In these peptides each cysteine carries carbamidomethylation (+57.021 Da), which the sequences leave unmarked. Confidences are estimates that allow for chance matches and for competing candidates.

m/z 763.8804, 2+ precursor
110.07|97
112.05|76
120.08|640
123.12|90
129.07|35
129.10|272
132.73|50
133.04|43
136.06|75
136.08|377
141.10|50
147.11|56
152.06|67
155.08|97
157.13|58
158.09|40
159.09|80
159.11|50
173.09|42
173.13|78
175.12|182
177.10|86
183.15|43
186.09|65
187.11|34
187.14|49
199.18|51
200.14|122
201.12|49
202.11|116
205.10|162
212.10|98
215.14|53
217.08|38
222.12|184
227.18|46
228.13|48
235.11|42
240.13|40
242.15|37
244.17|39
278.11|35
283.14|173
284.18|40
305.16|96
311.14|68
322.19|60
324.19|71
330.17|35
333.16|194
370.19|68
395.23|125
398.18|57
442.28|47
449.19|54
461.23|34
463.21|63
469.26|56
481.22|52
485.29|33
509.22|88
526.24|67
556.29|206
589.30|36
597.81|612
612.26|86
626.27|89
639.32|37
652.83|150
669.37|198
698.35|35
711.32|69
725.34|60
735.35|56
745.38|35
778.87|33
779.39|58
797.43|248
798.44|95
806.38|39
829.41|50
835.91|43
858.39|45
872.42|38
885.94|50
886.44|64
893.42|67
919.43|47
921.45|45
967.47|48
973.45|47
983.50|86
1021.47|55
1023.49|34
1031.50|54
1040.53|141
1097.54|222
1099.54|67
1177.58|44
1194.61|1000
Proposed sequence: FGQPGGWQLSFFR (firm)
PTMs: none; Elemental formula: C74H99N19O17; Mass error: -0.3 ppm; Share of listed intensity explained: 51%; Bonds covered: 10 of 12; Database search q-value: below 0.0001; Protein's organism: Ectocarpus siliculosus; Order not shown by the fragments: F1-G2, P4-G5
Fragment ions:
mz,ion
120.08,F immonium
155.08,int. PG
158.09,y1-NH3
159.09,W immonium
173.13,int. LS-CO
175.12,y1
177.10,a2
186.09,int. GQ
201.12,int. LS
205.10,b2
212.10,int. PGG
235.11,int. SF
242.15,int. QL
305.16,a3
322.19,y2
333.16,b3
398.18,int. PGGW
469.26,y3
526.24,b6-H2O
556.29,y4
589.30,y10-NH3 2+
597.81,y10 2+
639.32,int. PGGWQL
652.83,y11-H2O 2+
669.37,y5
797.43,y6
858.39,b8
983.50,y7
1040.53,y8
1177.58,y10-NH3
1194.61,y10

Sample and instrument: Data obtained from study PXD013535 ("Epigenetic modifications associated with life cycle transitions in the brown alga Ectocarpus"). Species: Ectocarpus siliculosus. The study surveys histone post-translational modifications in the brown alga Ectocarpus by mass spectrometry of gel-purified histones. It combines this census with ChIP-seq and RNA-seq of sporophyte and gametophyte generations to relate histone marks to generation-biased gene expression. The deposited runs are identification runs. Sample details: strain: Ec32; material: histones from isolated nuclei; extract: acid-extracted histones, SDS-PAGE gel band, protease digest. Proteolysis: trypsin. The measurements used Q Exactive HF-X as the mass spectrometer and HCD for fragmentation.